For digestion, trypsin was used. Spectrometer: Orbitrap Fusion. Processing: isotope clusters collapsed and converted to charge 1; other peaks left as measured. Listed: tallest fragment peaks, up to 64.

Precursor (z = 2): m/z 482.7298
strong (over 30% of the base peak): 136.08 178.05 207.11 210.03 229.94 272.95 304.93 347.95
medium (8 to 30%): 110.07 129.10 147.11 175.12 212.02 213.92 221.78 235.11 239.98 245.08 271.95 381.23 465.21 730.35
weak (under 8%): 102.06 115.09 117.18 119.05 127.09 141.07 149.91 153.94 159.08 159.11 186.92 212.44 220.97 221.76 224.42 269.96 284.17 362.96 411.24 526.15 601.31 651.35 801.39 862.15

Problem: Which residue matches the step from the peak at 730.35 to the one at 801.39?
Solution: Gap of 71.04 observed, consistent with residue mass 71.04 for alanine (A).

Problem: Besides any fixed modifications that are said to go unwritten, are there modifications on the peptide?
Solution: No, nothing to report.

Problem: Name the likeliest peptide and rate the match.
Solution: YAEGYPHK (prob. 99%)

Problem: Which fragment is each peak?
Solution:
147.11: y1
284.17: y2
381.23: y3
601.31: y5
730.35: y6
801.39: y7
235.11: b2
129.10: y1-H2O
207.11: a2
102.06: E immonium
110.07: H immonium
136.08: Y immonium

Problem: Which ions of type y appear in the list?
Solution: y1, y2, y3, y5, y6 and y7.

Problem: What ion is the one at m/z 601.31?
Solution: The identity of the m/z 601.31 peak is y5: the last 5 residues (GYPHK), charge 1+.

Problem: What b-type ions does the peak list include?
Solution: b2.